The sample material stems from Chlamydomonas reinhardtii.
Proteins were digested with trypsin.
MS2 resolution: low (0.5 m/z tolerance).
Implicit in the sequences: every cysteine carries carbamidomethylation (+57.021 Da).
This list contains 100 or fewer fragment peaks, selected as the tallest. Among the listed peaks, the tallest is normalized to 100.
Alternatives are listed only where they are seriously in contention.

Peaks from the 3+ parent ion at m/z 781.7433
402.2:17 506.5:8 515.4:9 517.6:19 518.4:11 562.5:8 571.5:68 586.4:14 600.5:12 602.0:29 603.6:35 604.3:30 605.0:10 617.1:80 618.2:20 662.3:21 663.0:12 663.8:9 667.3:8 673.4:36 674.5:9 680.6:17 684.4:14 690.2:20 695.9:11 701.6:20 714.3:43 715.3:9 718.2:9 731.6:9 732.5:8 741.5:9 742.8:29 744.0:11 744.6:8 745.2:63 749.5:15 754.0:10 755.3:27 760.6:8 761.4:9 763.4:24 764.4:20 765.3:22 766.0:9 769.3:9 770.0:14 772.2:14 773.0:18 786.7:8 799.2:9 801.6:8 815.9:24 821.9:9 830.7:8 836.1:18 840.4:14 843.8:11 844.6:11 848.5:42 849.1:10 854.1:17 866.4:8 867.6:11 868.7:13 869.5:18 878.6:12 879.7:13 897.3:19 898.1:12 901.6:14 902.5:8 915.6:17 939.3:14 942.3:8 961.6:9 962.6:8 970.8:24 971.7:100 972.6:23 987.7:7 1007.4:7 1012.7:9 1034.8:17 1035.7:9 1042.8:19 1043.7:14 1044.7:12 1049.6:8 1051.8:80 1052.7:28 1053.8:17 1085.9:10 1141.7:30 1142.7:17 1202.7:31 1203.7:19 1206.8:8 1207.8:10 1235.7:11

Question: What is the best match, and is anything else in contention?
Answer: IKCPNAGKDFAPEEISAQVLR (0.99)

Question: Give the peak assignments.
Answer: 971.7 (y18(2+)); 1051.8 (y19(2+)); 571.5 (y10(2+)); 673.4 (y6); 1202.7 (b11); 1141.7 (y10); 602.0 (b11(2+)); 1203.7 (b11 13C); 836.1 (b15(2+)); 869.5 (b8); 402.2 (b3); 915.6 (y8); 1142.7 (y10 13C); 680.6 (y12(2+)); 684.4 (b6); 586.4 (y5); 879.7 (b16(2+)); 515.4 (y4); 674.5 (y6 13C); 741.5 (b7); 786.7 (y7); 830.7 (y15(2+)); 562.5 (y10-H2O(2+))

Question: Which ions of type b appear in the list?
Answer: b3, b6, b7, b8, b11, b15 and b16.

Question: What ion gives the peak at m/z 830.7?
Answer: Identity of m/z 830.7: y15(2+) - the last 15 residues (GKDFAPEEISAQVLR), charge 2+.

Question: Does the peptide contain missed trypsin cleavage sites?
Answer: Cleavage did not occur after K2 and K8; the total is 2.

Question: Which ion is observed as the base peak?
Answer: At m/z 971.7 the ion is y18(2+), which denotes the last 18 residues (PNAGKDFAPEEISAQVLR), charge 2+.